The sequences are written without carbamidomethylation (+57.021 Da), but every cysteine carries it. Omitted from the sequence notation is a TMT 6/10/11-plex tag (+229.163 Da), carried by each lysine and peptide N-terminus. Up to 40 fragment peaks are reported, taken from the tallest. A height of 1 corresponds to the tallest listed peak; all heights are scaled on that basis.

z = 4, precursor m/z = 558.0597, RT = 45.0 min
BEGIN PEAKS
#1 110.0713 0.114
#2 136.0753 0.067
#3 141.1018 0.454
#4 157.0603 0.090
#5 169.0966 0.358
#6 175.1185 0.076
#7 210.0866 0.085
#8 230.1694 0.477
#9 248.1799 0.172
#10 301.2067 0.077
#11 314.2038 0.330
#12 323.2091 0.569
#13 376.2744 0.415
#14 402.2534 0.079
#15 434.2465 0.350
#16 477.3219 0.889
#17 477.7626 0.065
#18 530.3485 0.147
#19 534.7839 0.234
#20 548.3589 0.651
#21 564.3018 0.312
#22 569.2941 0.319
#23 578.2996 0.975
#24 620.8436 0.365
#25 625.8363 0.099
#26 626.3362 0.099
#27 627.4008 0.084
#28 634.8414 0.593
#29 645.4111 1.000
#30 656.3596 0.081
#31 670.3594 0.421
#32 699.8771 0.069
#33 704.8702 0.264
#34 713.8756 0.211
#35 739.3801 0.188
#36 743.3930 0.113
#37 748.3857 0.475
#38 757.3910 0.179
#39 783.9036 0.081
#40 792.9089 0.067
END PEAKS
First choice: ATPRPDSNSLASSAPATK 99%
Modifications: only the fixed ones | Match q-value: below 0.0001 | From protein: Treacle protein (Tcof1, O08784)
Interpreted peaks: 376.2744 y1; 477.3219 y2; 548.3589 y3; 645.4111 y4; 323.2091 y4 2+; 739.3801 y13 2+; 301.2067 b1; 402.2534 b2; 434.2465 b6 2+; 477.7626 b7 2+; 534.7839 b8 2+; 578.2996 b9 2+; 634.8414 b10 2+; 670.3594 b11 2+; 713.8756 b12 2+; 757.3910 b13 2+; 792.9089 b14 2+; 530.3485 y3-H2O; 627.4008 y4-H2O; 314.2038 y4-H2O 2+; 569.2941 b9-H2O 2+; 625.8363 b10-H2O 2+; 704.8702 b12-H2O 2+; 748.3857 b13-H2O 2+; 783.9036 b14-H2O 2+; 141.1018 int(AP-CO); 169.0966 int(AP); 230.1694 intact tag; 626.3362 b10-H2O 2+ M+1

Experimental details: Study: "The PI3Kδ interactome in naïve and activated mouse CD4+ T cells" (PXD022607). The sample was prepared from Mus musculus. Conditions of this sample: material: CD4+ T cell blasts; extract: streptavidin affinity purification; mixed: p110δ-AviTag vs control pull-down, unstimulated vs TCR-stimulated. The peptides result from digestion with trypsin. Instrument = Q Exactive Plus; fragmentation = HCD.